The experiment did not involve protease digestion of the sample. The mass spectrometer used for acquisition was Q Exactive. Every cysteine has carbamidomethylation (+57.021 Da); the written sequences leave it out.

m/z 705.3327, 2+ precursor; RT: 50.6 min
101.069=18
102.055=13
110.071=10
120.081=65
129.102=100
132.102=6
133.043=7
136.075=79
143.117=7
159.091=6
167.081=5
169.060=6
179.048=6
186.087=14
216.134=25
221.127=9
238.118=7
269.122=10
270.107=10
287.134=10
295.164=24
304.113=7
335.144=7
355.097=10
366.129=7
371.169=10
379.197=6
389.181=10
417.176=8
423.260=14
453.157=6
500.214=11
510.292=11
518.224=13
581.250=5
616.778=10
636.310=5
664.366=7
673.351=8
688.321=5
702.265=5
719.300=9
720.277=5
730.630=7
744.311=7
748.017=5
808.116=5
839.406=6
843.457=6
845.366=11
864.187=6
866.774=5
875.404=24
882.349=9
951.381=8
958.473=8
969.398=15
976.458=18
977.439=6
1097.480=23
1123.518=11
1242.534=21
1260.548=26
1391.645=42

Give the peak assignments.
  132.102 y1
  295.164 y2
  423.260 y3
  510.292 y4
  673.351 y5
  875.404 y7
  976.458 y8
  1123.518 y9
  186.087 b2
  287.134 b3
  169.060 b2-NH3
  269.122 b3-H2O
  270.107 b3-NH3
  417.176 b4-NH3
  518.224 b5-NH3
  719.300 b7-H2O
  720.277 b7-NH3
  882.349 b8-H2O
  969.398 b9-H2O
  1097.480 b10-H2O
  1260.548 b11-H2O
  101.069 a1
  216.134 int. SK
  304.113 int. TSD
  366.129 int. SDY
  379.197 int. YSK
  453.157 int. SDYS
  120.081 imm(F)
  136.075 imm(Y)

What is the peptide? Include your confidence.
#1 QGTFTSDYSKYL, probability 99%

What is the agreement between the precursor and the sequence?
We calculate m/z 705.3328, so the error is -0.2 ppm.